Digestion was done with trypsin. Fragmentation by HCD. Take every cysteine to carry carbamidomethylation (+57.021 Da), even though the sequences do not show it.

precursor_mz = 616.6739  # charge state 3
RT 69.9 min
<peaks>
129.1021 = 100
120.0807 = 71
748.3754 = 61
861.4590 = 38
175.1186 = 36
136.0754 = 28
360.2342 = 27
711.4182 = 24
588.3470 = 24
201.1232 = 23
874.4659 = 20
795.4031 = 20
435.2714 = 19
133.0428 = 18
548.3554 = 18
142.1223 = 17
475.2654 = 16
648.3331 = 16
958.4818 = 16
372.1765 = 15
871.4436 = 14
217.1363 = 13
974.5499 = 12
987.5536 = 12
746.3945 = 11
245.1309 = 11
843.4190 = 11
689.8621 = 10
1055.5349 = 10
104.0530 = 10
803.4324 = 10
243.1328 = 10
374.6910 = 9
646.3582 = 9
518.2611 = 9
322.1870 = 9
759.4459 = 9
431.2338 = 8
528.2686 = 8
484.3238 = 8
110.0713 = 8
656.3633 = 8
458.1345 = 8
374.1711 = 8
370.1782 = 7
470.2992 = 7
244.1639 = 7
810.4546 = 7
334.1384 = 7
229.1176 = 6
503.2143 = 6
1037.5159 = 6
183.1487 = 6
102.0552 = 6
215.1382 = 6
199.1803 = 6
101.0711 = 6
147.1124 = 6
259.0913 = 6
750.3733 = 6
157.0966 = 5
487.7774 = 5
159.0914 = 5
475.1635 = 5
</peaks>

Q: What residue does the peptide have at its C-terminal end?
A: Arginine, written R.

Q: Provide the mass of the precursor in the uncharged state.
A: Applying (m/z − 1.00728) × 3 yields 1847.000 Da.

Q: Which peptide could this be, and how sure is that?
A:
1. DLKLADFALLCLDGKR [high]

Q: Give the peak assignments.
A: F immonium 120.08, C(cam) immonium 133.04, y1 175.12, a2 201.12, b2 229.12, int. ADF 334.14, y3 360.23, y6²⁺ 374.69, y7²⁺ 431.23, b4 470.30, y4 475.27, y8²⁺ 487.78, y5 588.35, b6 656.36, y12²⁺ 689.86, y13²⁺ 746.39, y6 748.38, b7 803.43, y14²⁺ 810.45, y7 861.46, b8 874.47, y8 974.55, b9 987.55

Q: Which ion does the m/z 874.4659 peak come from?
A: That peak, m/z 874.4659, is b8: the first 8 residues (DLKLADFA), charge 1+.